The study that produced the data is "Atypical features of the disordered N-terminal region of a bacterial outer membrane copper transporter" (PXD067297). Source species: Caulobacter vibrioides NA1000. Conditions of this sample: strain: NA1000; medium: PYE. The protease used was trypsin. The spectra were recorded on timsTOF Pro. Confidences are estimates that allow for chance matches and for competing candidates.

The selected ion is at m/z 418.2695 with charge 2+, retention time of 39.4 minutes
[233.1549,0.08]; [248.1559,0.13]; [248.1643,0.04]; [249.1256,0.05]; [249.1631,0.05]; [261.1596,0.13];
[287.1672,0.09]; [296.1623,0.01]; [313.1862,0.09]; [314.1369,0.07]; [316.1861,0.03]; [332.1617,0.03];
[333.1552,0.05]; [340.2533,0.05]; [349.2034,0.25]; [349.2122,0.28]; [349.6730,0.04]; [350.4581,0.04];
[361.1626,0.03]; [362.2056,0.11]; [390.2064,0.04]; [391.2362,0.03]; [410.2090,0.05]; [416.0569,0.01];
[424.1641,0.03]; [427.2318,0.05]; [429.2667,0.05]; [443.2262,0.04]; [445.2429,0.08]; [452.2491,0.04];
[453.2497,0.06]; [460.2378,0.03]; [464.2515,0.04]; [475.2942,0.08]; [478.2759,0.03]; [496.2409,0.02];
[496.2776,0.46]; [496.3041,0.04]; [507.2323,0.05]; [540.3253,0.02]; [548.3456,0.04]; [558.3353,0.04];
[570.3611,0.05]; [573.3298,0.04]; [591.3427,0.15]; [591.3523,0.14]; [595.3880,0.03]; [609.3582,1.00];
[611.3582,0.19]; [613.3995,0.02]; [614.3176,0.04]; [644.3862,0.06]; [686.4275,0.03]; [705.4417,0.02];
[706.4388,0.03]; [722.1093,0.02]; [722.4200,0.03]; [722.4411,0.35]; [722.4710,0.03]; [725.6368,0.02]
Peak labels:
248.1643  y2
349.2122  y3
496.2776  y4
609.3582  y5
722.4411  y6
340.2533  b3
591.3523  y5-H2O
570.3611  b5-H2O
261.1596  LF internal
362.2056  LFT internal
475.2942  LLFT internal
Candidate: LLLFTTK
Conf.: 99%
Modified residues: none; Monoisotopic mass: 834.5215 Da; Matched intensity: 51%; Bond coverage: 5 of 6; Protein: tRNA (cytidine(34)-2'-O)-methyltransferase (trmL, A0A0H3C4U6); Observed mass: 834.524 Da